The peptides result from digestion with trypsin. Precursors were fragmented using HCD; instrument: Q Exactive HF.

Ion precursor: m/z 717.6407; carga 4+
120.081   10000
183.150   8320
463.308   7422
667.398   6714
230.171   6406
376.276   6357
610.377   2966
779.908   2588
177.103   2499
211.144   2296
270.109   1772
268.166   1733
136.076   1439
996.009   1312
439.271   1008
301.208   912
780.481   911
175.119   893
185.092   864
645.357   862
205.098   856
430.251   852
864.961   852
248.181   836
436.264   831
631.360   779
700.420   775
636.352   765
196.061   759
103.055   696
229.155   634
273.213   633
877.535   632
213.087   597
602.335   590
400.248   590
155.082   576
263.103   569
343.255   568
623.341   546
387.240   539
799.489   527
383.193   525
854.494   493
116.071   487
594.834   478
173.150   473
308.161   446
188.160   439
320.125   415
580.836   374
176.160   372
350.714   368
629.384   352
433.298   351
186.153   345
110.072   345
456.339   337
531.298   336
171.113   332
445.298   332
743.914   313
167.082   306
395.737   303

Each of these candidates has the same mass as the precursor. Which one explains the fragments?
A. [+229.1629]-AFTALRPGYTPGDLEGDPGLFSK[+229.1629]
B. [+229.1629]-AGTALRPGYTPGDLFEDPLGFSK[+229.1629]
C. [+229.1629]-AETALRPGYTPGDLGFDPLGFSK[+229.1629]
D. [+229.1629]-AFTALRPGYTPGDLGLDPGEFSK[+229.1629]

Best fit: C

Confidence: very strong, 99%
Peaks accounted for:
imm(F) 120.081
imm(Y) 136.076
internal PG 155.082
internal LG 171.113
internal GF-CO 177.103
internal PL-CO 183.150
internal DP-CO 185.092
internal GF 205.098
internal PL 211.144
internal DP 213.087
cleaved tag 230.171
internal FD 263.103
internal PLG 268.166
internal PGD 270.109
a1 273.213
b1 301.208
internal GFD 320.125
y1 376.276
internal PGDL 383.193
b2 430.251
b6²⁺ 436.264
y6²⁺ 439.271
y2-H2O 445.298
y2 463.308
b3 531.298
b9²⁺ 594.834
b4 602.335
y3 610.377
b10-H2O²⁺ 636.352
b10²⁺ 645.357
y4 667.398
b13²⁺ 779.908
y5 780.481
b6-NH3 854.494
b15²⁺ 864.961
y6 877.535
b17²⁺ 996.009